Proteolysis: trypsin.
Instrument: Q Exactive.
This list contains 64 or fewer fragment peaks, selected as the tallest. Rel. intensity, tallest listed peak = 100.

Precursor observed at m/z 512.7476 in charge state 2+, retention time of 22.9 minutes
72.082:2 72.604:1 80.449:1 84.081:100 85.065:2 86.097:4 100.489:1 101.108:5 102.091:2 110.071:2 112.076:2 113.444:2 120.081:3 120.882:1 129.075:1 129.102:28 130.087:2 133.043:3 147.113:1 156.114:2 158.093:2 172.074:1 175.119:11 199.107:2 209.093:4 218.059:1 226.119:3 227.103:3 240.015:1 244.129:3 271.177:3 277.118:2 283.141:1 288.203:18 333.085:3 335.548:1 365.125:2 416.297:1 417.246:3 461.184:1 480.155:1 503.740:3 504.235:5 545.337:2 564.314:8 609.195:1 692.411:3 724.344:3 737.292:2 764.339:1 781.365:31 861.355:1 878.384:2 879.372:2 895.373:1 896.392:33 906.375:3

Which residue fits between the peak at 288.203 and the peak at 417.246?
Observed 129.043, residue mass 129.043, matched to glutamate (E).

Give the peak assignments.
175.119 -> y1 +R | 288.203 -> y2 +L | 417.246 -> y3 +E | 564.314 -> y4 +F | 724.344 -> y5 +C[+57.0215] | 781.365 -> y6 +G | 896.392 -> y7 +D | 244.129 -> b2 +KD | 461.184 -> b4 +GC[+57.0215] | 737.292 -> b6 +FE | 158.093 -> y1-NH3 | 271.177 -> y2-NH3 | 764.339 -> y6-NH3 | 878.384 -> y7-H2O | 879.372 -> y7-NH3 | 226.119 -> b2-H2O | 227.103 -> b2-NH3 | 283.141 -> b3-H2O | 101.108 -> a1 | 503.740 -> p-H2O(2+) | 504.235 -> p-NH3(2+) | 218.059 -> int(GC[+57.0215]) | 277.118 -> int(FE) | 333.085 -> int(DGC[+57.0215]) | 365.125 -> int(GC[+57.0215]F) | 480.155 -> int(DGC[+57.0215]F) | 84.081 -> imm K-NH3 | 86.097 -> imm L/I | 120.081 -> imm F | 133.043 -> imm C(cam)

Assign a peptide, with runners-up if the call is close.
KDGC[+57.0215]FELR, probability 0.99

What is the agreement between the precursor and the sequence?
By calculation the m/z is 512.7477, which means an error of -0.1 ppm.

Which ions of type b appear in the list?
b2, b4 and b6.